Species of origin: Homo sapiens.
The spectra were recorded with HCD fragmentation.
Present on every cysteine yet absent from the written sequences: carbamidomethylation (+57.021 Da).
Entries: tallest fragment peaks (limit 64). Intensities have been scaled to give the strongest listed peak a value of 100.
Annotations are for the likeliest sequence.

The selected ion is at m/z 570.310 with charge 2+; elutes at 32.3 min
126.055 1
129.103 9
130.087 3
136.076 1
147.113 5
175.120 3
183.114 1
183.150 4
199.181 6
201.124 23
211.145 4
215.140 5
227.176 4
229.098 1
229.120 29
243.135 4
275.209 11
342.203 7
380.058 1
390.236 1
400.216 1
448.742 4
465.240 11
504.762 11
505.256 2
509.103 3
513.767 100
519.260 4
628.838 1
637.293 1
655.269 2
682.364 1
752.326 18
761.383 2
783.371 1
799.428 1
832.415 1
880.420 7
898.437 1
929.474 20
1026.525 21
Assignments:
129.103: y1-18
130.087: y1-17
147.113: y1
183.150: a2
211.145: b2
275.209: y2
390.236: y3
465.240: y8^2+
504.762: y9-18^2+
505.256: y9-17^2+
513.767: y9^2+
637.293: PPANQE internal
655.269: PANQED internal
761.383: y6
832.415: y7
929.474: y8
1026.525: y9
Call: LPPANQEDKK, confident, 99%
PTMs: none | Chemical formula: C49H82N14O17 | Explained intensity: 61% | Species: Homo sapiens